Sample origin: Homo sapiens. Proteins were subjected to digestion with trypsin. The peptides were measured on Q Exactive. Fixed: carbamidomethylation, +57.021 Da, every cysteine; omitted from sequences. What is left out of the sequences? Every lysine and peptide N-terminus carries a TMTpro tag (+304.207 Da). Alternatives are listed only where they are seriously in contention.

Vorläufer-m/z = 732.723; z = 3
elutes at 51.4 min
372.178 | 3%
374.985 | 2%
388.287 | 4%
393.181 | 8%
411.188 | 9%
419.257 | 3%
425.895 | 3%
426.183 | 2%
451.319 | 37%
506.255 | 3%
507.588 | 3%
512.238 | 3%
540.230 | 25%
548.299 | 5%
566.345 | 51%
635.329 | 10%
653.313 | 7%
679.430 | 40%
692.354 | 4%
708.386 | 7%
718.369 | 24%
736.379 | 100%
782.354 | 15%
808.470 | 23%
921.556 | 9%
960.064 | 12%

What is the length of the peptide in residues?
It has 14 residues.

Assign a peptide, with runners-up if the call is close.
NESTPPSEELELDK (prob. 99%)

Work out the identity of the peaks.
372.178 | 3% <internal-EEL>
374.985 | 2% <none>
388.287 | 4% <none>
393.181 | 8% <none>
411.188 | 9% <internal-PPSE>
419.257 | 3% <b1>
425.895 | 3% <none>
426.183 | 2% <none>
451.319 | 37% <y1>
506.255 | 3% <none>
507.588 | 3% <none>
512.238 | 3% <none>
540.230 | 25% <internal-PPSEE>
548.299 | 5% <b2>
566.345 | 51% <y2>
635.329 | 10% <b3>
653.313 | 7% <internal-PPSEEL>
679.430 | 40% <y3>
692.354 | 4% <none>
708.386 | 7% <a4>
718.369 | 24% <b4-H2O>
736.379 | 100% <b4>
782.354 | 15% <none>
808.470 | 23% <y4>
921.556 | 9% <y5>
960.064 | 12% <none>

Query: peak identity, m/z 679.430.
The signal at m/z 679.430 is annotated y3: the last 3 residues (LDK), charge 1+.

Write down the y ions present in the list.
y1, y2, y3, y4 and y5.